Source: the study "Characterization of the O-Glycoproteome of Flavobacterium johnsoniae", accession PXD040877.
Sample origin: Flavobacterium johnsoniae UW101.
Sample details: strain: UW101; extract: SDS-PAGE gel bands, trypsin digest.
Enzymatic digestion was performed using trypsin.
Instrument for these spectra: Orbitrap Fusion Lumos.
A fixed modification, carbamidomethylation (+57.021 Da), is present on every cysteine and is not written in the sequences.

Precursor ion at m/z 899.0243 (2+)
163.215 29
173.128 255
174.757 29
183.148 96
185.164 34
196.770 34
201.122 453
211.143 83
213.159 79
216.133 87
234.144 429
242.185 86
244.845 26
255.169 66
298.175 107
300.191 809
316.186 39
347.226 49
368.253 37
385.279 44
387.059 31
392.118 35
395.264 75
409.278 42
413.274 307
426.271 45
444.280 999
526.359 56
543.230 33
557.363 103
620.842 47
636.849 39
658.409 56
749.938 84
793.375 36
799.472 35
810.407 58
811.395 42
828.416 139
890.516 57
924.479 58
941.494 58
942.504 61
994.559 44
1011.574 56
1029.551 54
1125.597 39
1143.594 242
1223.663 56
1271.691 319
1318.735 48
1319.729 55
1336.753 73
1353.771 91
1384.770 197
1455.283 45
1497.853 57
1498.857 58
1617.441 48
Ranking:
- SIVLLKNENQTLPISK 0.99
Mods: none | Precursor error: -3.7 ppm | Intensity explained: 81% | Bonds covered: 12 of 15 | Source protein: Periplasmic beta-glucosidase (Fjoh_1567, A5FJM5) | Residues: 384-399 | Species: Flavobacterium johnsoniae | Residues whose order the peaks leave open: S1-I2, E8-N9, S15-K16
Explained peaks:
163.215 29 ?
173.128 255 a(2)
174.757 29 ?
183.148 96 int(LP-CO)
185.164 34 int(IV-CO)
196.770 34 ?
201.122 453 b(2)
211.143 83 int(LP)
213.159 79 int(IV)
216.133 87 y(2)-H2O
234.144 429 y(2)
242.185 86 int(LK)
244.845 26 ?
255.169 66 ?
298.175 107 int(PIS)
300.191 809 b(3)
316.186 39 ?
347.226 49 y(3)
368.253 37 ?
385.279 44 a(4)
387.059 31 ?
392.118 35 ?
395.264 75 b(4)-H2O
409.278 42 ?
413.274 307 b(4)
426.271 45 y(4)-H2O
444.280 999 y(4)
526.359 56 b(5)
543.230 33 ?
557.363 103 y(5)
620.842 47 b(11)++
636.849 39 ?
658.409 56 y(6)
749.938 84 ?
793.375 36 ?
799.472 35 ?
810.407 58 ?
811.395 42 ?
828.416 139 ?
890.516 57 prec-NH3++
924.479 58 ?
941.494 58 ?
942.504 61 ?
994.559 44 b(9)-NH3
1011.574 56 b(9)
1029.551 54 y(9)
1125.597 39 ?
1143.594 242 y(10)
1223.663 56 b(11)-NH3
1271.691 319 y(11)
1318.735 48 ?
1319.729 55 ?
1336.753 73 ?
1353.771 91 b(12)
1384.770 197 y(12)
1455.283 45 ?
1497.853 57 y(13)
1498.857 58 y(13) M+1
1617.441 48 ?